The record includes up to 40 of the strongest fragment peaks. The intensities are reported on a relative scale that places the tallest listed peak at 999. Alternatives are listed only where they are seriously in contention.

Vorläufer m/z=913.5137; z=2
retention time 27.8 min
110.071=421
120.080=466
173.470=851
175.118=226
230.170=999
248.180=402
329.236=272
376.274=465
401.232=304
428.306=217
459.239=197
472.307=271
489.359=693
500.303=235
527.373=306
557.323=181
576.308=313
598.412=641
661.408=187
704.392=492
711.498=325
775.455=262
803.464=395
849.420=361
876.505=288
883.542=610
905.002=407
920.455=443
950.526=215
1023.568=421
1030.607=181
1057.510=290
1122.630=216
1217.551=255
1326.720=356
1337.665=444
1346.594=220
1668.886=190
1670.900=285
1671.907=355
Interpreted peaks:
376.274,y1+
489.359,y2+
661.408,y4+
775.455,y5+
876.505,y6+
1023.568,y7+
1122.630,y8+
1326.720,y10+
401.232,b2+
500.303,b3+
557.323,b4+
704.392,b5+
803.464,b6+
950.526,b7+
1337.665,b11+
472.307,a3+
905.002,prec-NH3++
120.080,F immonium
230.170,whole tag
Call: [TMT6plex]-GNVGFVFTNGDLK[TMT6plex] (99%)
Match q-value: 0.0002

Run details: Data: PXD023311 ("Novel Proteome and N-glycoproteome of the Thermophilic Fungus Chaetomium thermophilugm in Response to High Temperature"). The sample originates from Thermochaetoides thermophila. Sample details: strain: CGMCC 3.17990; material: mycelium; medium: CCM medium; time: 3 days growth; temperature: 30, 50 and 55 °C mixed in one TMT set; fraction: 15. Protease for the digest: trypsin. Fragmentation by HCD; spectra measured on Q Exactive Plus.